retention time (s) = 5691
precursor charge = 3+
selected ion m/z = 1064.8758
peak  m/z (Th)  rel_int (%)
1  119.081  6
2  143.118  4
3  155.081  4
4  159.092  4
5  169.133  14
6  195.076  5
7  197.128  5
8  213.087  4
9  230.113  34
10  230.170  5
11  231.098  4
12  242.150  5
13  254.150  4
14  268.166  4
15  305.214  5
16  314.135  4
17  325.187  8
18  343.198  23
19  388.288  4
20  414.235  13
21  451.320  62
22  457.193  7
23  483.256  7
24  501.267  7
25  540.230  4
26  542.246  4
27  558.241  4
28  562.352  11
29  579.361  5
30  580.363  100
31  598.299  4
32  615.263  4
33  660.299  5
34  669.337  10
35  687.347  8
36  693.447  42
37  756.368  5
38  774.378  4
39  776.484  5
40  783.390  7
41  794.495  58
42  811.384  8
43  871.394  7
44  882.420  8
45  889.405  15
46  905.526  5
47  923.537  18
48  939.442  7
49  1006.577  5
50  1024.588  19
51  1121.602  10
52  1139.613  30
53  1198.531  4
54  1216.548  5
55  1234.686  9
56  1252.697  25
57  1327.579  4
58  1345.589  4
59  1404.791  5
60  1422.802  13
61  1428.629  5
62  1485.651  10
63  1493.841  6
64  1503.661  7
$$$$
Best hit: TQLASWSDPTEETGPVAGILDTETLEK[+304.2071]
Certainty: 99%
Modifications: a TMTpro tag on K27 | Backbone bonds with an ion: 20 of 26 | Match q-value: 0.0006 | Species: Rattus norvegicus | Measured neutral mass: 3191.606 Da
Fragment matches: 580.363 [y2], 451.320 [y1], 794.495 [y4], 693.447 [y3], 230.113 [b2], 1139.613 [y7], 1252.697 [y8], 343.198 [b3], 1024.588 [y6], 923.537 [y5], 889.405 [b8], 169.133 [int PV-CO], 414.235 [b4], 1422.802 [y10], 562.352 [y2-H2O], 1485.651 [b14-H2O], 669.337 [b6-H2O], 1121.602 [y7-H2O], 1234.686 [y8-H2O], 687.347 [b6], 325.187 [b3-H2O], 501.267 [b5], 1503.661 [b14], 871.394 [b8-H2O], 457.193 [int PTEE], 483.256 [b5-H2O], 1493.841 [y11], 756.368 [b7-H2O], 905.526 [y5-H2O], 242.150 [int QL], 197.128 [int PV], 1006.577 [y6-H2O], 776.484 [y4-H2O], 1404.791 [y10-H2O], 1428.629 [b13-H2O], 305.214 [tag ion], 1216.548 [b11], 1327.579 [b12-H2O], 231.098 [int TE], 1198.531 [b11-H2O], 774.378 [b7], 1345.589 [b12], 268.166 [int PVA], 558.241 [int PTEET], 314.135 [int DPT], 155.081 [int GP], 159.092 [imm(W)], 213.087 [b2-NH3], 254.150 [int GPV], 615.263 [int PTEETG]

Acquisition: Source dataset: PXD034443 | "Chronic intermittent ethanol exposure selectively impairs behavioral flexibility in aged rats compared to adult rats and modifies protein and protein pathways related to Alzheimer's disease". Species: Rattus norvegicus. Recorded for this sample: material: hippocampus; time: young adult (8 weeks old at start); tmt mix: ethanol gavage and water gavage rats; fraction: 12. Digestion protease: trypsin. Data were collected on Q Exactive HF.